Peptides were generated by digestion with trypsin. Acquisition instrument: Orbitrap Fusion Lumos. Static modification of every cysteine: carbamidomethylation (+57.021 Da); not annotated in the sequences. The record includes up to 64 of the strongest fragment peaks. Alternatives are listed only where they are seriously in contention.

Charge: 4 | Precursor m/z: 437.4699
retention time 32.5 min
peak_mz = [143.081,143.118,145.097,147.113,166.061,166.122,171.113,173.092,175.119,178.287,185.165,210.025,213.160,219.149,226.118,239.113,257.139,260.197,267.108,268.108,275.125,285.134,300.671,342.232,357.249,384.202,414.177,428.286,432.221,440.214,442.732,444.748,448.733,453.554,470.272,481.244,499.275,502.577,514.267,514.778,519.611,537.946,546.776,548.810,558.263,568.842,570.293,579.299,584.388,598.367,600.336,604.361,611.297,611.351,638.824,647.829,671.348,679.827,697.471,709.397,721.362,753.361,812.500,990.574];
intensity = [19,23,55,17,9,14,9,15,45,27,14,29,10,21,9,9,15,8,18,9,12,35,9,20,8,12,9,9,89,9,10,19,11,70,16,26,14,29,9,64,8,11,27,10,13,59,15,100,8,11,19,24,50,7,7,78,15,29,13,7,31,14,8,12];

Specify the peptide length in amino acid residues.
Its length is 15 residues.

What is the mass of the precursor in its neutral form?
First m/z − 1.00728, then × 4: 1745.850 Da.

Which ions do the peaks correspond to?
m/z 175.119: y1
m/z 444.748: y7^2
m/z 546.776: y9^2
m/z 611.297: y10^2
m/z 679.827: y11^2
m/z 453.554: y11^3
m/z 753.361: y12^2
m/z 502.577: y12^3
m/z 143.081: b2
m/z 558.263: y4-17
m/z 671.348: y5-17
m/z 514.778: y9-64^2
m/z 579.299: y10-64^2
m/z 647.829: y11-64^2
m/z 721.362: y12-64^2
m/z 384.202: VFH internal
m/z 414.177: FHE internal

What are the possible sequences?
{"AAVFHEGM(+15.99)SIIERDR": "very strong"}